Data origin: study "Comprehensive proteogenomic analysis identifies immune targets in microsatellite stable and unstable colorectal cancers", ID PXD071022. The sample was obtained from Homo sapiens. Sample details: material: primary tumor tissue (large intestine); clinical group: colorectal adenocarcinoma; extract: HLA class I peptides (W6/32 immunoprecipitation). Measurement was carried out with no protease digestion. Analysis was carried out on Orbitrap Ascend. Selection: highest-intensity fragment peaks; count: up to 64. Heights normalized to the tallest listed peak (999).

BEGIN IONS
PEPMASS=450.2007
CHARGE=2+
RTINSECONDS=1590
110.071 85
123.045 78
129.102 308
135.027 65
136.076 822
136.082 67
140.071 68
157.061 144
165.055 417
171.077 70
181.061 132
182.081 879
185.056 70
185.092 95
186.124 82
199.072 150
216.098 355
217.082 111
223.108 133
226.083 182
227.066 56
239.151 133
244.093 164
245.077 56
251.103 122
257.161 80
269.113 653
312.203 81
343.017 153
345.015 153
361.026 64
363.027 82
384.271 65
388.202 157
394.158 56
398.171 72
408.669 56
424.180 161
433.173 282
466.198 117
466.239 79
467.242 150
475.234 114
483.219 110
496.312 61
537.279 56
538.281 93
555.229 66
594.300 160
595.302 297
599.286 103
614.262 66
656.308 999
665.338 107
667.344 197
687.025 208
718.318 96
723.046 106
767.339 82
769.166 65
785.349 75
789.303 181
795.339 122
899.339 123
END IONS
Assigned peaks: 136.076 -> Imm-Y; 182.081 -> y1; 186.124 -> int(GK); 216.098 -> a2; 226.083 -> b2-H2O; 227.066 -> b2-NH3; 244.093 -> b2; 251.103 -> y2-H2O; 257.161 -> int(GKA); 269.113 -> y2; 388.202 -> int(GKAM); 483.219 -> b5-NH3; 599.286 -> y5; 614.262 -> b6-NH3; 656.308 -> y6; 718.318 -> b7; 767.339 -> y7-H2O; 785.349 -> y7
Peptide: NEGKAMSY [secure]
Elemental formula: C37H58N10O14S | Calculated mass: 898.3855 Da | Precursor mass error: +1.5 ppm | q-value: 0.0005 | Source protein: Zinc finger protein 507 (ZNF507, Q8TCN5) | Location: 118-125